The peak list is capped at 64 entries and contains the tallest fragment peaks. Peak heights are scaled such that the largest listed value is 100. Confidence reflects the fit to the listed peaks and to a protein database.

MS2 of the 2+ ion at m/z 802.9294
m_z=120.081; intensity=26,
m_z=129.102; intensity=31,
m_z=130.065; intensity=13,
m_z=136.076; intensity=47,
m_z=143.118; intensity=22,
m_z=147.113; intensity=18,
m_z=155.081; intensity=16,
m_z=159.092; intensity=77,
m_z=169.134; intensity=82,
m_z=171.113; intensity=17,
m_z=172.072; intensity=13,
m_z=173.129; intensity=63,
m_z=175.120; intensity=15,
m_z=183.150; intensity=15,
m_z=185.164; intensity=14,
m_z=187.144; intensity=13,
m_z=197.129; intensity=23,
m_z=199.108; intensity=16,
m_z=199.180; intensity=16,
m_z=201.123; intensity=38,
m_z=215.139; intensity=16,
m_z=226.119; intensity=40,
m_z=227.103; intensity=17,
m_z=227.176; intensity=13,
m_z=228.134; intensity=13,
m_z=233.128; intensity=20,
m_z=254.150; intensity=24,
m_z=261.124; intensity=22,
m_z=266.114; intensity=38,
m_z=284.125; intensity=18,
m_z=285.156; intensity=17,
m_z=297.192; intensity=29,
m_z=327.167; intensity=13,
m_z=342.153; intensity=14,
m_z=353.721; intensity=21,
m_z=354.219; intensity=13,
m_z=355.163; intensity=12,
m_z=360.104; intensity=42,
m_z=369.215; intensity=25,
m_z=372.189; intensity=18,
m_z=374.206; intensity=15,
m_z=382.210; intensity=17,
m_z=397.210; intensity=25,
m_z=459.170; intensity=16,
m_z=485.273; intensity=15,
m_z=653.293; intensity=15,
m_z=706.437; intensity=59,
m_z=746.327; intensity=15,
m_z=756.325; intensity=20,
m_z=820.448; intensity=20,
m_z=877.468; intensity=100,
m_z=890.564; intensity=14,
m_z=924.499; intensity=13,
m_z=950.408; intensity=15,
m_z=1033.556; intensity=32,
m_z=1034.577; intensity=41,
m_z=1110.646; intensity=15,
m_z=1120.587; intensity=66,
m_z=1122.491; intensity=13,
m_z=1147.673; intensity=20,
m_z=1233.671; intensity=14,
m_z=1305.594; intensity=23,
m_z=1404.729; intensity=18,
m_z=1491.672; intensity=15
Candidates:
1. SIGNLSGVPYLDELK 0.90
Modified residues: none; Formula: C72H117N17O24; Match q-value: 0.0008; Protein match: Cytochrome b-c1 complex subunit 2, mitochondrial (PSYICH_LOCUS1411, A0A9P0G6Y1); Residues: 428-442; Protein's organism: Psylliodes chrysocephalus; Neutral mass: 1603.844 Da; Order taken from the database: S1-I2, G3-N4, G7-V8, P9-L14
Peak annotations: 147.113 y1 | 877.468 y7 | 1033.556 y9 | 1120.587 y10 | 1233.671 y11 | 1404.729 y13 | 201.123 b2 | 372.189 b4 | 485.273 b5 | 129.102 y1-H2O | 355.163 b4-NH3 | 173.129 a2 | 254.150 internal GVP | 285.156 internal IGN | 374.206 internal PYL | 136.076 Y immonium

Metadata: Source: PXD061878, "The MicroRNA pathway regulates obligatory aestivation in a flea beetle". Origin (species): Psylliodes chrysocephalus. Experimental condition: material: whole body, adult females (pool of 4). The digestion used trypsin. Spectra were acquired by HCD fragmentation; the instrument was Q Exactive.